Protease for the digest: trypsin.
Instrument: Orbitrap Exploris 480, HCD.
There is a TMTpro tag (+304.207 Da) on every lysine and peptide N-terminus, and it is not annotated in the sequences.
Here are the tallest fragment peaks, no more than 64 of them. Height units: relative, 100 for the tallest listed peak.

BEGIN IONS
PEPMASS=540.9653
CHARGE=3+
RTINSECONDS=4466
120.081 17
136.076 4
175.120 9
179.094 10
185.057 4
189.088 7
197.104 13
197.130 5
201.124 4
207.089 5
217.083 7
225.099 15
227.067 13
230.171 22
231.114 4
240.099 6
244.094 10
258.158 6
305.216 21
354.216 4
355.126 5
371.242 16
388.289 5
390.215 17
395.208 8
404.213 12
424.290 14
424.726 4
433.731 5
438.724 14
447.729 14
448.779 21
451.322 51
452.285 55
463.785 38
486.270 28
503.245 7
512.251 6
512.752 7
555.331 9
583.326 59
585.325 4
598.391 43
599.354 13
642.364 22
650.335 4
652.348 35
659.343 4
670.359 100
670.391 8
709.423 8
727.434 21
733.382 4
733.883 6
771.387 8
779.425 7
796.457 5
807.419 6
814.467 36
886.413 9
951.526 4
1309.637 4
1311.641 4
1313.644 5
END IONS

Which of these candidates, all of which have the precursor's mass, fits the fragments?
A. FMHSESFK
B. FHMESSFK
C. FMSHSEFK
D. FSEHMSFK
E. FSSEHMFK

C; FMSHSEFK.

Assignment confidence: high
Fragment assignments: immonium F 120.081, int. SE-CO 189.088, int. SH-CO 197.104, int. SH-H2O 207.089, int. SE 217.083, int. SH 225.099, cleaved tag 305.216, b4-H2O++ 395.208, b4++ 404.213, a1 424.290, b5-H2O++ 438.724, b5++ 447.729, y1 451.322, b1 452.285, b6-H2O++ 503.245, b6++ 512.251, b6++ 13C 512.752, a2 555.331, b2 583.326, y2 598.391, a3 642.364, b3-H2O 652.348, b3 670.359, y3-H2O 709.423, y3 727.434, a4 779.425, y4-H2O 796.457, b4 807.419, y4 814.467, y5 951.526